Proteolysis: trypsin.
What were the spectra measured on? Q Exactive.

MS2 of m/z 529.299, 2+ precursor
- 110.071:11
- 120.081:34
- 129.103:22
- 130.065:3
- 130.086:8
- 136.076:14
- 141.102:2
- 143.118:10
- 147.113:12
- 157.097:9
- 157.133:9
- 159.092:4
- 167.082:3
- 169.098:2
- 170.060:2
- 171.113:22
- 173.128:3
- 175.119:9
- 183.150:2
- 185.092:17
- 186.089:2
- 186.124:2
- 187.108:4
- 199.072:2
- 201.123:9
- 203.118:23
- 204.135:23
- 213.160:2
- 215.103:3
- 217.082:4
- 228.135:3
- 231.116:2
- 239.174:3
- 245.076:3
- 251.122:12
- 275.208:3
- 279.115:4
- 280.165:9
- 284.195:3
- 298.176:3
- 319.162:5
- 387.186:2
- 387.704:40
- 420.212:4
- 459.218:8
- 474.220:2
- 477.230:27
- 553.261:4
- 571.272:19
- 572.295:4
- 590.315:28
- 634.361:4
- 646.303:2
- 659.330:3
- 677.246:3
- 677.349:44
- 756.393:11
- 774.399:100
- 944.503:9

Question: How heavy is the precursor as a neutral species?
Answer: The m/z less the proton mass (1.00728), all multiplied by 2, is 1056.583 Da.

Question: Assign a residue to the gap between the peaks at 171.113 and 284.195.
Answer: The distance between the peaks is 113.082, which fits the residue mass of leucine or isoleucine (L/I), 113.084.

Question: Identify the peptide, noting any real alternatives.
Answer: LGLPSLGTDGK (prob. 99%)

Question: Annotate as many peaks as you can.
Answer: 129.103 y1-H2O | 130.086 y1-NH3 | 143.118 a2 | 147.113 y1 | 157.097 internal PS-CO | 167.082 internal PS-H2O | 171.113 b2 | 173.128 internal SL-CO | 185.092 internal PS | 186.124 y2-H2O | 187.108 y2-NH3 | 199.072 internal TD-H2O | 201.123 internal SL | 204.135 y2 | 217.082 internal TD | 280.165 internal LPS-H2O | 284.195 b3 | 298.176 internal LPS | 319.162 y3 | 387.186 internal LGTD | 387.704 y8++ | 420.212 y4 | 459.218 y5-H2O | 477.230 y5 | 571.272 internal PSLGTD | 590.315 y6 | 659.330 y7-H2O | 677.349 y7 | 756.393 y8-H2O | 774.399 y8 | 944.503 y10

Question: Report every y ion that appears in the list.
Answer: y1, y2, y3, y4, y5, y6, y7, y8 and y10.

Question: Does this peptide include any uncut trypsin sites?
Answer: No missed sites.